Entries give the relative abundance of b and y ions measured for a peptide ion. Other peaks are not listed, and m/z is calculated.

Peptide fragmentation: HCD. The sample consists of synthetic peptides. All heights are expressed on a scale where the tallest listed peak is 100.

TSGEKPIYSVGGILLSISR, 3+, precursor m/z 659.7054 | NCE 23
pico 175.119 intens. 6 "y1"
pico 189.087 intens. 6 "b2"
pico 262.151 intens. 15 "y2"
pico 288.179 intens. 1 "y5++"
pico 344.721 intens. 6 "y6++"
pico 375.151 intens. 4 "b4"
pico 375.235 intens. 27 "y3"
pico 401.263 intens. 5 "y7++"
pico 429.774 intens. 2 "y8++"
pico 438.727 intens. 2 "b8++"
pico 458.285 intens. 4 "y9++"
pico 462.267 intens. 89 "y4"
pico 482.243 intens. 16 "b9++"
pico 503.246 intens. 5 "b5"
pico 507.819 intens. 8 "y10++"
pico 531.777 intens. 8 "b10++"
pico 560.288 intens. 26 "b11++"
pico 575.351 intens. 100 "y5"
pico 588.798 intens. 56 "b12++"
pico 632.867 intens. 2 "y12++"
pico 645.340 intens. 66 "b13++"
pico 688.435 intens. 93 "y6"
pico 701.882 intens. 45 "b14++"
pico 713.383 intens. 8 "b7"
pico 758.424 intens. 19 "b15++"
pico 801.519 intens. 11 "y7"
pico 801.940 intens. 10 "b16++"
pico 858.541 intens. 34 "y8"
pico 876.446 intens. 10 "b8"
pico 895.015 intens. 8 "y17++"
pico 901.999 intens. 2 "b18++"
pico 915.562 intens. 77 "y9"
pico 963.478 intens. 24 "b9"
pico 1014.631 intens. 4 "y10"
pico 1062.547 intens. 12 "b10"
pico 1101.663 intens. 3 "y11"
pico 1119.568 intens. 5 "b11"
pico 1176.589 intens. 27 "b12"
pico 1289.674 intens. 6 "b13"
pico 1402.758 intens. 1 "b14"

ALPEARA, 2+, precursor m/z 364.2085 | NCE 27
pico 185.128 intens. 9 "b2"
pico 246.156 intens. 2 "y2"
pico 272.148 intens. 100 "y5++"
pico 317.193 intens. 27 "y3"
pico 328.690 intens. 1 "y6++"
pico 446.236 intens. 32 "y4"
pico 543.289 intens. 71 "y5"

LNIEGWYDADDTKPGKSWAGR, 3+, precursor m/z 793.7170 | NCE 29
pico 175.119 intens. 5 "y1"
pico 228.134 intens. 100 "b2"
pico 232.140 intens. 3 "y2"
pico 303.178 intens. 4 "y3"
pico 341.218 intens. 14 "b3"
pico 429.733 intens. 8 "y8++"
pico 470.261 intens. 5 "b4"
pico 489.257 intens. 4 "y4"
pico 493.780 intens. 4 "y9++"
pico 527.282 intens. 2 "b5"
pico 544.304 intens. 8 "y10++"
pico 576.289 intens. 10 "y5"
pico 601.817 intens. 5 "y11++"
pico 659.331 intens. 4 "y12++"
pico 694.849 intens. 19 "y13++"
pico 704.384 intens. 2 "y6"
pico 713.362 intens. 1 "b6"
pico 752.363 intens. 25 "y14++"
pico 761.405 intens. 6 "y7"
pico 833.895 intens. 52 "y15++"
pico 858.458 intens. 73 "y8"
pico 926.934 intens. 19 "y16++"
pico 955.445 intens. 83 "y17++"
pico 986.553 intens. 7 "y9"
pico 1019.966 intens. 52 "y18++"
pico 1076.508 intens. 33 "y19++"
pico 1087.601 intens. 16 "y10"
pico 1133.530 intens. 5 "y20++"
pico 1202.628 intens. 7 "y11"
pico 1317.655 intens. 5 "y12"
pico 1388.692 intens. 4 "y13"
pico 1503.719 intens. 4 "y14"
pico 1666.782 intens. 2 "y15"

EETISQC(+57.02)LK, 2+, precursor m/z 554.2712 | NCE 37
pico 147.113 intens. 11 "y1"
pico 259.092 intens. 14 "b2"
pico 260.197 intens. 10 "y2"
pico 360.140 intens. 3 "b3"
pico 420.228 intens. 37 "y3"
pico 548.286 intens. 8 "y4"
pico 635.318 intens. 100 "y5"
pico 748.402 intens. 16 "y6"
pico 849.450 intens. 18 "y7"
pico 978.492 intens. 1 "y8"

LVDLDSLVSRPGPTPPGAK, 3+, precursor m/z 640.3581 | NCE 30
pico 147.113 intens. 5 "y1"
pico 213.160 intens. 23 "b2"
pico 218.150 intens. 2 "y2"
pico 328.187 intens. 26 "b3"
pico 372.224 intens. 3 "y4"
pico 411.229 intens. 1 "y9++"
pico 441.271 intens. 2 "b4"
pico 469.277 intens. 17 "y5"
pico 489.280 intens. 2 "y10++"
pico 532.796 intens. 5 "y11++"
pico 556.298 intens. 2 "b5"
pico 582.330 intens. 13 "y12++"
pico 638.872 intens. 8 "y13++"
pico 643.330 intens. 3 "b6"
pico 682.388 intens. 25 "y14++"
pico 724.399 intens. 2 "y8"
pico 739.902 intens. 39 "y15++"
pico 796.444 intens. 22 "y16++"
pico 821.452 intens. 9 "y9"
pico 853.957 intens. 100 "y17++"
pico 903.491 intens. 14 "y18++"
pico 1064.585 intens. 5 "y11"
pico 1163.653 intens. 3 "y12"

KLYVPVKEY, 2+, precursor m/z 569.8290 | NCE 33
pico 182.081 intens. 13 "y1"
pico 242.186 intens. 12 "b2"
pico 311.124 intens. 3 "y2"
pico 318.174 intens. 1 "y5++"
pico 405.250 intens. 10 "b3"
pico 439.219 intens. 47 "y3"
pico 479.292 intens. 9 "b8++"
pico 504.318 intens. 34 "b4"
pico 538.287 intens. 4 "y4"
pico 601.371 intens. 6 "b5"
pico 635.340 intens. 100 "y5"
pico 700.439 intens. 24 "b6"
pico 734.408 intens. 19 "y6"
pico 828.534 intens. 7 "b7"
pico 897.472 intens. 16 "y7"
pico 957.577 intens. 2 "b8"
pico 1010.556 intens. 10 "y8"

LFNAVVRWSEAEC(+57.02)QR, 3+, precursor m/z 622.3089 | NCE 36
pico 175.119 intens. 11 "y1"
pico 261.160 intens. 11 "b2"
pico 303.178 intens. 1 "y2"
pico 375.203 intens. 5 "b3"
pico 446.240 intens. 1 "b4"
pico 463.208 intens. 10 "y3"
pico 592.251 intens. 3 "y4"
pico 611.275 intens. 4 "y9++"
pico 660.809 intens. 21 "y10++"
pico 663.288 intens. 12 "y5"
pico 710.344 intens. 25 "y11++"
pico 745.862 intens. 27 "y12++"
pico 792.331 intens. 6 "y6"
pico 802.884 intens. 100 "y13++"
pico 876.418 intens. 37 "y14++"
pico 879.362 intens. 11 "y7"
pico 1065.442 intens. 12 "y8"